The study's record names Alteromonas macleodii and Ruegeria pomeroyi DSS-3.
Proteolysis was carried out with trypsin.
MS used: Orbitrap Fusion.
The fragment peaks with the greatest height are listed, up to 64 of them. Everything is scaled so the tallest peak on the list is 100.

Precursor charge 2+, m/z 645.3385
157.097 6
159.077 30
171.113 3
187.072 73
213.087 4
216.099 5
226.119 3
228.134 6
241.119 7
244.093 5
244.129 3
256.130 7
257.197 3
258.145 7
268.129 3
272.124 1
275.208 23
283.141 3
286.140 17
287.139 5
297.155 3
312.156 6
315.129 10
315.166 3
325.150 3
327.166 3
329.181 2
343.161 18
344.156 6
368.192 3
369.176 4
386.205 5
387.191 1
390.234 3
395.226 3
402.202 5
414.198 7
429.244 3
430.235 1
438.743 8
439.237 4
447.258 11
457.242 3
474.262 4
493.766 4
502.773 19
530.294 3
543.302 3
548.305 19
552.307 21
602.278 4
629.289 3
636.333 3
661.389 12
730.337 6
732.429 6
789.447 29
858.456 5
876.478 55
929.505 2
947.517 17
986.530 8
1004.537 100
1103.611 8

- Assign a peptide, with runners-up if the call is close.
  DAVGASGALTGDKK
Estimated confidence: 0.99
Competing matches: -

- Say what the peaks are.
  275.208: y2 +KK; 390.234: y3 +D; 447.258: y4 +G; 548.305: y5 +T; 661.389: y6 +L; 732.429: y7 +A; 789.447: y8 +G; 395.226: y8 2+; 876.478: y9 +S; 438.743: y9 2+; 947.517: y10 +A; 474.262: y10 2+; 1004.537: y11 +G; 502.773: y11 2+; 1103.611: y12 +V; 552.307: y12 2+; 187.072: b2 +DA; 286.140: b3 +V; 343.161: b4 +G; 414.198: b5 +A; 629.289: b8 +SGA; 257.197: y2-H2O; 429.244: y4-H2O; 530.294: y5-H2O; 929.505: y10-H2O; 986.530: y11-H2O; 493.766: y11-H2O 2+; 543.302: y12-H2O 2+; 268.129: b3-H2O; 325.150: b4-H2O; 159.077: a2; 258.145: a3; 315.166: a4; 386.205: a5; 636.333: parent-H2O 2+; 157.097: internal VG; 171.113: internal AV; 216.099: internal GAS; 228.134: internal AVG; 244.129: internal DK; 329.181: internal SGAL; 402.202: internal TGDK

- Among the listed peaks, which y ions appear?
  y2, y3, y4, y5, y6, y7, y8, y9, y10, y11 and y12.